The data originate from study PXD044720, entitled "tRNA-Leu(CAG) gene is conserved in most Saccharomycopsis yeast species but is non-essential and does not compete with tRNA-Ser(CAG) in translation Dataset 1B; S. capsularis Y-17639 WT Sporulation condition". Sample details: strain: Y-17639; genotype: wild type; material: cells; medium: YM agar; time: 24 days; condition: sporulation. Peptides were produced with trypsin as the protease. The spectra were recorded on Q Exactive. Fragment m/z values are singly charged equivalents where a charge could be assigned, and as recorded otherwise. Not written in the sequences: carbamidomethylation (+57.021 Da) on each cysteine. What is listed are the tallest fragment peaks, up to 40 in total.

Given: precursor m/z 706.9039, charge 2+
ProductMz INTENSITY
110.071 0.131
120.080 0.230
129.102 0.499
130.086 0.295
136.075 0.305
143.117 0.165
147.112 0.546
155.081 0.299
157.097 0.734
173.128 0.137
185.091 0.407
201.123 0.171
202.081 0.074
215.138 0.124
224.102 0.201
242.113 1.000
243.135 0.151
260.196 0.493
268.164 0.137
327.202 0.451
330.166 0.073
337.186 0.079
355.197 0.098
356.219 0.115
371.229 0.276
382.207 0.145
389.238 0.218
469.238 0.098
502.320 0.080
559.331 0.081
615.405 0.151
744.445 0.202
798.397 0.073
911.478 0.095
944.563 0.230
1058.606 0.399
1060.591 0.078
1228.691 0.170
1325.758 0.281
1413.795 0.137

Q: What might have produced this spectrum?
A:
* IAVQAEGEILELK (0.99)

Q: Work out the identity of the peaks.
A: 129.102 [y1-H2O]; 130.086 [y1-NH3]; 147.112 [y1]; 260.196 [y2]; 356.219 [internal EIL]; 371.229 [y3-H2O]; 389.238 [y3]; 502.320 [y4]; 615.405 [y5]; 744.445 [y6]; 798.397 [b8]; 911.478 [b9]

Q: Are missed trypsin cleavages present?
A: Count: 0.

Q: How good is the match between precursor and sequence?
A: +0.7 ppm, based on a calculated m/z of 706.9034.